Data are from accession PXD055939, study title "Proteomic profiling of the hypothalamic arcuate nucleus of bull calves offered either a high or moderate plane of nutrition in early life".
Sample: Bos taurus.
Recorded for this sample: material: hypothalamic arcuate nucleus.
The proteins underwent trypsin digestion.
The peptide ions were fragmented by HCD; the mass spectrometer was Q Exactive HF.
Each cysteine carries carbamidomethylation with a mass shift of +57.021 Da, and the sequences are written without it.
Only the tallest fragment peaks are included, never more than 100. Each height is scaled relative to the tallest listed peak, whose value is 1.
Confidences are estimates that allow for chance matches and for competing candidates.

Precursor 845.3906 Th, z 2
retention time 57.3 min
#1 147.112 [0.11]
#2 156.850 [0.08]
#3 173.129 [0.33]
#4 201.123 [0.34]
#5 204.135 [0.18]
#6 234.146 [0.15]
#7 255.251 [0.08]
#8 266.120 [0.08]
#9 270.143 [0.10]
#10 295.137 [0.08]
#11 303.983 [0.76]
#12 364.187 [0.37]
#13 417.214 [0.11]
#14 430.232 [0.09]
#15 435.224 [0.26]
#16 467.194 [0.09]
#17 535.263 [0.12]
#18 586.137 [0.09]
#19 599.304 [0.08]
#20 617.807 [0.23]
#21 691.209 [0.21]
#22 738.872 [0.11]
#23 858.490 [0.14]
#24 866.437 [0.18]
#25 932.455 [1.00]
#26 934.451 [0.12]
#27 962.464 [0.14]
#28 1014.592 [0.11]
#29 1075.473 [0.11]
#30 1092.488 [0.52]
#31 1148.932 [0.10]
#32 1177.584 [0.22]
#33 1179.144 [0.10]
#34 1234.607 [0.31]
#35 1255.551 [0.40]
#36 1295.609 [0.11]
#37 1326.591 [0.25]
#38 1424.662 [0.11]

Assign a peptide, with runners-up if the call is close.
SLYAYCPETEEISK
Confidence: 0.99

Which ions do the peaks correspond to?
147.11: y1 | 173.13: a2 | 201.12: b2 | 234.15: y2 | 364.19: b3 | 417.21: b4-H2O | 435.22: b4 | 932.46: y8 | 1075.47: y9-NH3 | 1092.49: y9 | 1255.55: y10 | 1326.59: y11

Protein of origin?
Calmodulin regulated spectrin associated protein family member 2 (CAMSAP2, G5E5A1), residues 1382 to 1395.

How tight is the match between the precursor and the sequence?
Calculation gives m/z 845.3875, hence an error of +3.7 ppm.

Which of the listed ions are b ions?
b2, b3 and b4.